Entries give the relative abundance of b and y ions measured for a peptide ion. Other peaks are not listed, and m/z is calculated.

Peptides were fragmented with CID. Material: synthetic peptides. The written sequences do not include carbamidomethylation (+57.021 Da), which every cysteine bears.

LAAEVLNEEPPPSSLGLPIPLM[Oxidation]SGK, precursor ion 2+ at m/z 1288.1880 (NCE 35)
#1 385.208 [5] b4
#2 438.202 [20] y4
#3 484.277 [15] b5
#4 551.286 [1] y5
#5 597.361 [19] b6
#6 648.339 [336] y6
#7 658.368 [11] y13 2+
#8 711.404 [5] b7
#9 755.421 [3] y15 2+
#10 761.423 [5] y7
#11 803.947 [19] y16 2+
#12 840.446 [53] b8
#13 858.475 [338] y8
#14 868.469 [9] y17 2+
#15 932.990 [12] y18 2+
#16 969.489 [155] b9
#17 971.559 [60] y9
#18 990.011 [9] y19 2+
#19 1028.581 [157] y10
#20 1046.553 [4] y20 2+
#21 1066.542 [28] b10
#22 1096.088 [28] y21 2+
#23 1141.665 [113] y11
#24 1160.609 [25] y22 2+
#25 1163.594 [29] b11
#26 1196.127 [15] y23 2+
#27 1228.697 [48] y12
#28 1231.646 [20] y24 2+
#29 1260.647 [51] b12
#30 1315.729 [18] y13
#31 1347.679 [21] b13
#32 1412.782 [22] y14
#33 1434.711 [29] b14
#34 1509.834 [78] y15
#35 1547.795 [118] b15
#36 1604.817 [40] b16
#37 1606.887 [1000] y16
#38 1717.901 [259] b17
#39 1735.930 [70] y17
#40 1864.973 [27] y18
#41 1928.037 [244] b19
#42 1979.015 [36] y19

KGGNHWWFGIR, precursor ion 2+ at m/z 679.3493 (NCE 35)
#1 243.145 [14] b3
#2 288.203 [44] y2
#3 345.224 [88] y3
#4 357.188 [31] b4
#5 492.293 [144] y4
#6 494.247 [100] b5
#7 501.259 [103] y7 2+
#8 507.241 [14] b8 2+
#9 558.280 [127] y8 2+
#10 586.791 [63] y9 2+
#11 592.293 [73] b10 2+
#12 615.302 [1000] y10 2+
#13 864.452 [331] y6
#14 866.406 [124] b7
#15 1001.510 [115] y7
#16 1013.474 [54] b8
#17 1070.495 [19] b9
#18 1115.553 [25] y8
#19 1172.575 [28] y9
#20 1183.580 [58] b10
#21 1229.596 [51] y10

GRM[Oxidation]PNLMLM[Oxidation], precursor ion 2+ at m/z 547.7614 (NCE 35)
#1 166.053 [186] y1
#2 214.130 [23] b2
#3 279.137 [425] y2
#4 343.176 [12] b6 2+
#5 361.165 [80] b3
#6 408.696 [37] b7 2+
#7 410.178 [220] y3
#8 458.218 [25] b4
#9 465.238 [232] b8 2+
#10 519.251 [1000] y8 2+
#11 523.262 [74] y4
#12 572.261 [63] b5
#13 637.305 [15] y5
#14 685.345 [296] b6
#15 734.358 [83] y6
#16 816.385 [563] b7
#17 881.393 [30] y7
#18 929.470 [633] b8
#19 1037.494 [2] y8

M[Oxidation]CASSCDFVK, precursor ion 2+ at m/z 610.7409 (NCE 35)
#1 246.181 [36] y2
#2 308.073 [420] b2
#3 334.657 [3] y5 2+
#4 379.110 [379] b3
#5 393.250 [112] y3
#6 457.208 [23] y8 2+
#7 466.142 [114] b4
#8 508.277 [79] y4
#9 537.223 [34] y9 2+
#10 553.174 [20] b5
#11 668.307 [169] y5
#12 713.205 [14] b6
#13 755.339 [341] y6
#14 828.232 [86] b7
#15 842.371 [1000] y7
#16 913.408 [816] y8
#17 975.300 [51] b8
#18 1073.439 [81] y9
#19 1074.369 [110] b9

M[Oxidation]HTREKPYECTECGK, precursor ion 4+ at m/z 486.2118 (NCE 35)
#1 143.054 [1] b2 2+
#2 147.113 [18] y1
#3 181.422 [11] b4 3+
#4 182.586 [8] y3 2+
#5 204.134 [63] y2
#6 224.436 [2] b5 3+
#7 247.107 [12] y4 2+
#8 267.134 [6] b6 3+
#9 271.629 [46] b4 2+
#10 285.102 [112] b2
#11 297.631 [53] y5 2+
#12 299.485 [6] b7 3+
#13 336.150 [37] b5 2+
#14 353.840 [36] b8 3+
#15 364.165 [392] y3
#16 377.647 [196] y6 2+
#17 386.149 [35] b3
#18 396.854 [284] b9 3+
#19 400.198 [34] b6 2+
#20 424.518 [53] y10 3+
#21 442.168 [153] y7 2+
#22 448.724 [57] b7 2+
#23 450.197 [683] b10 3+
#24 467.532 [113] y11 3+
#25 483.880 [4] b11 3+
#26 493.208 [274] y4
#27 523.700 [27] y8 2+
#28 526.894 [133] b12 3+
#29 530.256 [71] b8 2+
#30 542.250 [28] b4
#31 553.248 [682] y13 3+
#32 572.226 [80] y9 2+
#33 580.238 [65] b13 3+
#34 594.255 [1000] y5
#35 599.245 [431] b14 3+
#36 636.273 [68] y10 2+
#37 671.293 [37] b5
#38 674.792 [173] b10 2+
#39 700.795 [13] y11 2+
#40 725.316 [115] b11 2+
#41 754.286 [283] y6
#42 778.845 [4] y12 2+
#43 789.837 [93] b12 2+
#44 799.388 [25] b6
#45 829.369 [1] y13 2+
#46 869.853 [3] b13 2+
#47 883.328 [13] y7
#48 896.441 [2] b7
#49 898.363 [2] b14 2+
#50 1046.392 [6] y8
#51 1143.445 [3] y9

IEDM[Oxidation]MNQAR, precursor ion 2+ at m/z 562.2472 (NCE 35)
#1 175.119 [42] y1
#2 243.134 [258] b2
#3 246.156 [166] y2
#4 310.153 [5] y5 2+
#5 358.161 [81] b3
#6 374.215 [149] y3
#7 383.670 [11] y6 2+
#8 441.184 [236] y7 2+
#9 488.258 [313] y4
#10 505.196 [112] b4
#11 505.705 [159] y8 2+
#12 619.298 [209] y5
#13 636.237 [82] b5
#14 750.280 [58] b6
#15 766.333 [130] y6
#16 878.338 [80] b7
#17 881.360 [1000] y7
#18 949.375 [68] b8
#19 1010.403 [88] y8